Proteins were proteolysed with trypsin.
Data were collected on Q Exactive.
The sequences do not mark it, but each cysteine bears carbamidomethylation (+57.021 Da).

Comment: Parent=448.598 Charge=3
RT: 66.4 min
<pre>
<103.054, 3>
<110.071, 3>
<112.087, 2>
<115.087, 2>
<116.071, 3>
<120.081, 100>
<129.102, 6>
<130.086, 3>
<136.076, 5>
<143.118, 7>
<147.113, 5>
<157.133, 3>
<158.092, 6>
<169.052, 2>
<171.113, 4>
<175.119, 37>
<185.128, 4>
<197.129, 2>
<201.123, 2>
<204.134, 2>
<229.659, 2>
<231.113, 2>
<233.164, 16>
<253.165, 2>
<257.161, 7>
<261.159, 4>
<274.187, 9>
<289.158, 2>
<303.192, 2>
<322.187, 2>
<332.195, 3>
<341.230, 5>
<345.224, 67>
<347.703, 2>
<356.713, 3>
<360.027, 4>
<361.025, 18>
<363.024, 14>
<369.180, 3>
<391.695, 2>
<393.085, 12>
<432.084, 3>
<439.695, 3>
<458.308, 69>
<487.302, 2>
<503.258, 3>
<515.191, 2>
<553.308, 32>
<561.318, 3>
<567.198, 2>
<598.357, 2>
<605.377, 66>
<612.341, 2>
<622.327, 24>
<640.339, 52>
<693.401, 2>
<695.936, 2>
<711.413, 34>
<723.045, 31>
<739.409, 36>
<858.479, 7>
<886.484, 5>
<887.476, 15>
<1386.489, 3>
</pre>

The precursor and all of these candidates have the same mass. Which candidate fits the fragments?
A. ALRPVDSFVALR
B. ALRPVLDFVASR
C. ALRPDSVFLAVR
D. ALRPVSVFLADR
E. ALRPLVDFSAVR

C, i.e. ALRPDSVFLAVR. Tally of matched b and y ions: 9 for A, 3 for B, 13 for C, 3 for D and 5 for E.

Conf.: 99%
Peaks accounted for:
  120.081 imm. F
  458.308 y(4)
  345.224 y(3)
  605.377 y(5)
  640.339 b(6)
  175.119 y(1)
  739.409 b(7)
  711.413 a(7)
  553.308 b(5)
  622.327 b(6)-H2O
  233.164 internal FL-CO
  274.187 y(2)
  257.161 y(2)-NH3
  143.118 internal AV-CO
  858.479 a(8)
  158.092 y(1)-NH3
  341.230 b(3)
  886.484 b(8)
  261.159 internal FL
  185.128 b(2)
  171.113 internal AV
  157.133 a(2)
  332.195 internal FLA
  612.341 a(6)
  112.087 imm. R-NH3
  303.192 y(5)^2+
  229.659 y(4)^2+